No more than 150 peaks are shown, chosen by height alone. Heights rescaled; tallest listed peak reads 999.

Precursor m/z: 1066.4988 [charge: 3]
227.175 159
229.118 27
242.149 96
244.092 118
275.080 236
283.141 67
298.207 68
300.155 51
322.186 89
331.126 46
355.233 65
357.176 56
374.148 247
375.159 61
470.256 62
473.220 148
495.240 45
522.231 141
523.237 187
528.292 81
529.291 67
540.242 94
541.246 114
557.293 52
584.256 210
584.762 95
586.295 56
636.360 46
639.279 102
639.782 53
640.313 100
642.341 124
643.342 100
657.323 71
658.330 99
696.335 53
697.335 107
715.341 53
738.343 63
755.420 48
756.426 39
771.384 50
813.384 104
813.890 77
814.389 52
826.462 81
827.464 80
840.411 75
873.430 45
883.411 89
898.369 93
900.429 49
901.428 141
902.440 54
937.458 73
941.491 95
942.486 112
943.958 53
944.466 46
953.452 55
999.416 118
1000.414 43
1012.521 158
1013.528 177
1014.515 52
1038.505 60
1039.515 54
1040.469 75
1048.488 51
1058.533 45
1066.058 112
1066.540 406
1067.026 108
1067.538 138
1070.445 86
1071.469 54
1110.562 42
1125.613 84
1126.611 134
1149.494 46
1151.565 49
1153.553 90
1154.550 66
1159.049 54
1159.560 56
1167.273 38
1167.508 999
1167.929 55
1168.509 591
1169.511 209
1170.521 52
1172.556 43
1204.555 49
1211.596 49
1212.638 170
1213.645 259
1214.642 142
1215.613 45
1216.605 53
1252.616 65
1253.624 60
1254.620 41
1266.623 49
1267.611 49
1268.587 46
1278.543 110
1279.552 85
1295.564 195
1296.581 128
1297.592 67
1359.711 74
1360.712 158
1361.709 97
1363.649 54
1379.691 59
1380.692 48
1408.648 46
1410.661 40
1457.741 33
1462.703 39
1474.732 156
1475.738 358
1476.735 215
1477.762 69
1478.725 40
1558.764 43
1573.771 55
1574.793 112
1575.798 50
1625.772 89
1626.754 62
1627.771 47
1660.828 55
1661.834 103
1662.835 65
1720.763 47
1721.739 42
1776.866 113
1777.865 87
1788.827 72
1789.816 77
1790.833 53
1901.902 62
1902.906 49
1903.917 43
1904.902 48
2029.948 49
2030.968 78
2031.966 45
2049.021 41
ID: NC(cam)VVLSDIHIDIMDYIQPATC(cam)TDAEFR picked at isotope +1 (90%)
Modifications: carbamidomethylation on C2 and carbamidomethylation on C21
Molecular formula: C137H214N36O46S3
Calculated mass: 3195.4675 Da
Matched intensity: 36%
Backbone bonds with an ion: 16 of 26
Protein match: Coatomer subunit beta (COPB1, P53618)
Location: 815-841
Neutral mass: 3196.475 Da (M+1 peak)
Order taken from the database: N1-C2, S6-H9, I10-D11, M13-D14, T22-E25, F26-R27
Ion assignments:
275.080 b2
322.186 y2
374.148 b3
473.220 b4
584.256 y10^2
584.762 y10^2 isotope
586.295 b5
639.279 y11-H2O^2
639.782 y11-H2O^2 isotope
738.343 y6
813.384 b14^2
813.890 b14^2 isotope
814.389 b14^2 2nd isotope
898.369 y7
999.416 y8
1000.414 y8 isotope
1038.505 b9
1039.515 b9 isotope
1070.445 y9
1071.469 y18-NH3^2
1149.494 y10-H2O
1167.508 y10
1168.509 y10 isotope
1169.511 y10 2nd isotope
1170.521 y10 3rd isotope
1266.623 b11
1278.543 y11-NH3
1279.552 y11-NH3 isotope
1295.564 y11
1379.691 b12
1380.692 b12 isotope
1408.648 y12
1625.772 b14
1788.827 b15
1789.816 b15 isotope
1790.833 b15 2nd isotope
1901.902 b16
1902.906 b16 isotope
1903.917 b16 2nd isotope
2029.948 b17
2030.968 b17 isotope
2031.966 b17 2nd isotope

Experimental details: The sample derives from Homo sapiens. Recorded for this sample: strain: HCA2-hTert; material: primary fibroblasts; genotype: ATG5 knockout; treatment: heavy SILAC labeling (13C6 Arg, 13C6 Lys); time: 4 days of labeling; medium: SILAC MEM with 15% dialyzed FBS; setting: confluent quiescent culture; fraction: 6. The digest was prepared with trypsin. The experiment used HCD for fragmentation.